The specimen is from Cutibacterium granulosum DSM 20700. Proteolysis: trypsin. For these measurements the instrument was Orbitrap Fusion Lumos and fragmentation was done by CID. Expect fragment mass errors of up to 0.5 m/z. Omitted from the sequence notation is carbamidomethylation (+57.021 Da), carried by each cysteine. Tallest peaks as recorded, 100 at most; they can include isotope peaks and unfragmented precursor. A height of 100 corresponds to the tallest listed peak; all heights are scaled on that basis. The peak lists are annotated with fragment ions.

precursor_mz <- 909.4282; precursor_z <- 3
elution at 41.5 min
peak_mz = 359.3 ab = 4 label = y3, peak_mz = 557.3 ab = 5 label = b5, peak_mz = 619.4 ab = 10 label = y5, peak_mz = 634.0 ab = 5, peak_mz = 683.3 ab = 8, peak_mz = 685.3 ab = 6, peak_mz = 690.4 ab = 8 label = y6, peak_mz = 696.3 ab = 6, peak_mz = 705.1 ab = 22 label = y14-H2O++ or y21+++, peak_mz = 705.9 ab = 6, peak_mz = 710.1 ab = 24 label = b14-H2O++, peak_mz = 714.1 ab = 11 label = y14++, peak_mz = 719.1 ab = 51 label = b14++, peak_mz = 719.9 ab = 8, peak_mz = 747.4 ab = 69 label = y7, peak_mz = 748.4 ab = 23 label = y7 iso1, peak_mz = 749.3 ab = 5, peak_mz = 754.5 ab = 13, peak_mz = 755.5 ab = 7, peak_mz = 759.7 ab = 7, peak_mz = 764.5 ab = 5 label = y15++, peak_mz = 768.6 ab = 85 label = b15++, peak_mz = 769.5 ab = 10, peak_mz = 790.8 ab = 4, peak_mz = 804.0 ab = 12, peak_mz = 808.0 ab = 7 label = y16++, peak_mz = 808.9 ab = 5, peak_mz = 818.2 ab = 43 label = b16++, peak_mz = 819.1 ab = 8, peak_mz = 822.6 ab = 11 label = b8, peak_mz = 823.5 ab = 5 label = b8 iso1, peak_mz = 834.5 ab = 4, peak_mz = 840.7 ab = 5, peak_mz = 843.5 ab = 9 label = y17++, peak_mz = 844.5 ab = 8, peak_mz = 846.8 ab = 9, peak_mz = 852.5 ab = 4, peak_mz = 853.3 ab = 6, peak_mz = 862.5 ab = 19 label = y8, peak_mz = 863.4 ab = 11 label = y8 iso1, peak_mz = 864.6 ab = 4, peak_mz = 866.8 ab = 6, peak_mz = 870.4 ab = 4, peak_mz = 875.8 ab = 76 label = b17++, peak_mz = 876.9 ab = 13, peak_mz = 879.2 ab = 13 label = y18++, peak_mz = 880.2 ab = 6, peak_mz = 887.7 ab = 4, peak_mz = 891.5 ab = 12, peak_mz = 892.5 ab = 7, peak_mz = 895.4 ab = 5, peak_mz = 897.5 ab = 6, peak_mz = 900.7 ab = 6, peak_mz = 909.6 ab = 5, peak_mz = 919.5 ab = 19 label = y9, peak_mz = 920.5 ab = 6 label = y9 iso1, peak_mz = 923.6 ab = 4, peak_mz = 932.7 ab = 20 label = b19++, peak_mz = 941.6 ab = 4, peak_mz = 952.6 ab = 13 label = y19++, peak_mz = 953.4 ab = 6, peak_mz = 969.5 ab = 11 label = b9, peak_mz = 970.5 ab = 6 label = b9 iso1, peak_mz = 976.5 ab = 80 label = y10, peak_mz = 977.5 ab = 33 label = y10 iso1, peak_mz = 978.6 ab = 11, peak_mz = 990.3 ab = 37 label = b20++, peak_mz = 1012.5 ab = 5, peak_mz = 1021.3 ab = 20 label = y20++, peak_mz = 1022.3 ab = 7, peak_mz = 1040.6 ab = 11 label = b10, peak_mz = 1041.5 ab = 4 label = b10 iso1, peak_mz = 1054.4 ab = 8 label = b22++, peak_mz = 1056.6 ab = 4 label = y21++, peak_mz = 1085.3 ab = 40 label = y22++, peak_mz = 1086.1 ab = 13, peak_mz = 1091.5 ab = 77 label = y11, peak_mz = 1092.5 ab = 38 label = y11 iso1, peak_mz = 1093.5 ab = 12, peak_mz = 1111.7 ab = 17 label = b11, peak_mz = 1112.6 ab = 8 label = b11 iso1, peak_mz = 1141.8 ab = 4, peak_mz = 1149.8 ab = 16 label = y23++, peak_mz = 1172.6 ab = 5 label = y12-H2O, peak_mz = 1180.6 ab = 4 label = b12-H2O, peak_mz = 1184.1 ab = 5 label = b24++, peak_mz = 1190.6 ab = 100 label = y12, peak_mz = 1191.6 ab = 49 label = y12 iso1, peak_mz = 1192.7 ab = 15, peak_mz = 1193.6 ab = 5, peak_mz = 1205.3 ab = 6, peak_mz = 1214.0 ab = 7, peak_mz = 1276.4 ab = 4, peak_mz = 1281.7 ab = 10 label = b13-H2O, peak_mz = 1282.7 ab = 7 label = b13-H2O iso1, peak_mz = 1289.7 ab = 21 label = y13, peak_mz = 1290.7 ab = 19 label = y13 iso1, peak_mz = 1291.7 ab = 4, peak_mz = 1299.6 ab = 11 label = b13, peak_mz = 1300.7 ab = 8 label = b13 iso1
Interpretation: VAEQEGAHFAASTHVVDGGN(deam)GAMELAR picked at isotope +1
Probability: 90%
Molecular formula: C114H177N35O41S | Matched intensity: 79% | Order taken from the database: V1-Q4, M23-E24, L25-R27